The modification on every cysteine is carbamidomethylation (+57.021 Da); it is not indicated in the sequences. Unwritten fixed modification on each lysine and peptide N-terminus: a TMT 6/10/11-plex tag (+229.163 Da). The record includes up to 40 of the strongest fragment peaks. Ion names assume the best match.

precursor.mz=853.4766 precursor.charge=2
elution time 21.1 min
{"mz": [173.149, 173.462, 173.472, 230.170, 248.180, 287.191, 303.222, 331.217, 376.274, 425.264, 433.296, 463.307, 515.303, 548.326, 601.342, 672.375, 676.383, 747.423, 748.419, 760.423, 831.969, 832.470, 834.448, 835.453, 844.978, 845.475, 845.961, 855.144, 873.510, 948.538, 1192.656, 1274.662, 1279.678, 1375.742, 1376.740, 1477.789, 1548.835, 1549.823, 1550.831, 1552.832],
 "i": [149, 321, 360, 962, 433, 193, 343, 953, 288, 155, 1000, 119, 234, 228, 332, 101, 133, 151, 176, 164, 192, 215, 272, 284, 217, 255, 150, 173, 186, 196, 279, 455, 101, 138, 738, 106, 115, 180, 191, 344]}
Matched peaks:
230.17,cleaved tag
303.22,a1
331.22,b1
376.27,y1
433.30,y2
515.30,b3
548.33,y3
676.38,y4
747.42,y5
834.45,y6
835.45,y6 M+1
844.98,precursor-17^2
845.48,precursor-17^2 M+1
1375.74,y11
ID: TPSPFLSAQN[+0.9840]GK
Posterior probability: 99%
Monoisotopic mass: 1704.9452 Da
Precursor mass error: -3.9 ppm
Matched intensity: 47%
Bonds covered: 8 of 11
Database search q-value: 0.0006
Neutral mass: 1704.939 Da

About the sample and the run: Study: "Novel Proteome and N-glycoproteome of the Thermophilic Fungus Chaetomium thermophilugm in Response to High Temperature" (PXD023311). Sample origin: Thermochaetoides thermophila. Conditions of this sample: strain: CGMCC 3.17990; material: mycelium; medium: CCM medium; time: 3 days growth; temperature: 30, 50 and 55 °C mixed in one TMT set; fraction: 9. Proteins were digested with trypsin. The peptide ions were fragmented by HCD; the mass spectrometer was Q Exactive Plus.